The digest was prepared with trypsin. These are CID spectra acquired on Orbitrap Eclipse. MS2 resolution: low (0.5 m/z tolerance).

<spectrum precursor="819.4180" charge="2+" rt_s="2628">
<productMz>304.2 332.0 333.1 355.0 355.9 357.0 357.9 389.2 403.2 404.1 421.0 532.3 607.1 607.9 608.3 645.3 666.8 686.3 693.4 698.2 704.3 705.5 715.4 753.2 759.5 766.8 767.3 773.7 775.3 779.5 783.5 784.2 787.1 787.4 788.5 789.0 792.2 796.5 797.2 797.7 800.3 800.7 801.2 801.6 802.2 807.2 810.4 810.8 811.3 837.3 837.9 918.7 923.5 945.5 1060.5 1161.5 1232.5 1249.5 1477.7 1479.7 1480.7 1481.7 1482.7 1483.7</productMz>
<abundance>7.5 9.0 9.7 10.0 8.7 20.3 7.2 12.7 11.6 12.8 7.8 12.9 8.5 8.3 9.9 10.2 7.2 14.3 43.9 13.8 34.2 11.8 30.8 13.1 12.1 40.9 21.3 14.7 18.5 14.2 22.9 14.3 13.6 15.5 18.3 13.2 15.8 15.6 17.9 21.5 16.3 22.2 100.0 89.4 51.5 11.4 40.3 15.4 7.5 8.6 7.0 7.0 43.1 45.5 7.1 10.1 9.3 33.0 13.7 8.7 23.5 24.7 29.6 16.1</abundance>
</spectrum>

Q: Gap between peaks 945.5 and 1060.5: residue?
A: A residue mass of 115.0, that of aspartate (D), matches the observed gap of 115.0.

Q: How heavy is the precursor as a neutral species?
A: With 1.00728 as the proton mass, (m/z − 1.00728) × 2 = 1636.821 Da.

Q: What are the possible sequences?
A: [TMTpro]-TATDTEPNDTLR
Confidence: firm, 99%

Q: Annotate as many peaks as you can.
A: 389.2 y3 | 693.4 b4 | 715.4 y6 | 810.4 precursor-H2O 2+ | 923.5 b6 | 945.5 y8 | 1060.5 y9 | 1161.5 y10 | 1232.5 y11 or b9-NH3 | 1249.5 b9